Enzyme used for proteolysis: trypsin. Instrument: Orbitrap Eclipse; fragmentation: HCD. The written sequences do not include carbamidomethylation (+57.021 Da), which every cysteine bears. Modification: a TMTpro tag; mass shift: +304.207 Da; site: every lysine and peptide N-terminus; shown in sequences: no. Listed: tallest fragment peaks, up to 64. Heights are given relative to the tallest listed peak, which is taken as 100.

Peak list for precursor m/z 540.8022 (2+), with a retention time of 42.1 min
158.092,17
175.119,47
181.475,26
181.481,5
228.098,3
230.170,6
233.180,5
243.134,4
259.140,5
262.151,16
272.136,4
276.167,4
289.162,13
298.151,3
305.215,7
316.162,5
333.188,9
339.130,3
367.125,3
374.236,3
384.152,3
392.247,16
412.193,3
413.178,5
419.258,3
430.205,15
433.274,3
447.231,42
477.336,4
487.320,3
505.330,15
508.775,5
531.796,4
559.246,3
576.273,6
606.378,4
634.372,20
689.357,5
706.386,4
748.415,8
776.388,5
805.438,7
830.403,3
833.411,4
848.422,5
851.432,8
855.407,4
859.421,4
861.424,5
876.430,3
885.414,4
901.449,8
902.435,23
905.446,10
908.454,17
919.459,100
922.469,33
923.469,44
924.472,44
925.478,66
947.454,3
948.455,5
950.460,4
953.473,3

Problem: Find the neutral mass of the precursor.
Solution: Computed: 1079.590 Da. Method: (m/z − 1.00728) × 2.

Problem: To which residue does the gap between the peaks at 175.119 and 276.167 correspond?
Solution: The two peaks differ by 101.048; this matches threonine (T), residue mass 101.048.

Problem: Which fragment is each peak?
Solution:
175.119  y(1) +R
276.167  y(2) +T
333.188  y(3) +G
447.231  y(4) +N
576.273  y(5) +E
689.357  y(6) +L
392.247  b(1) +S
505.330  b(2) +L
634.372  b(3) +E
748.415  b(4) +N
805.438  b(5) +G
158.092  y(1)-NH3
259.140  y(2)-NH3
316.162  y(3)-NH3
430.205  y(4)-NH3
559.246  y(5)-NH3
487.320  b(2)-H2O
477.336  a(2)
606.378  a(3)
531.796  precursor-H2O 2+
305.215  tag ion

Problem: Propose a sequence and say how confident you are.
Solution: SLENGTR (prob. 99%)

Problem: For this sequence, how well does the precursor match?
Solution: Compared with the calculated m/z (540.8021), the error amounts to +0.2 ppm.

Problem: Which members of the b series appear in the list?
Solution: b1, b2, b3, b4 and b5.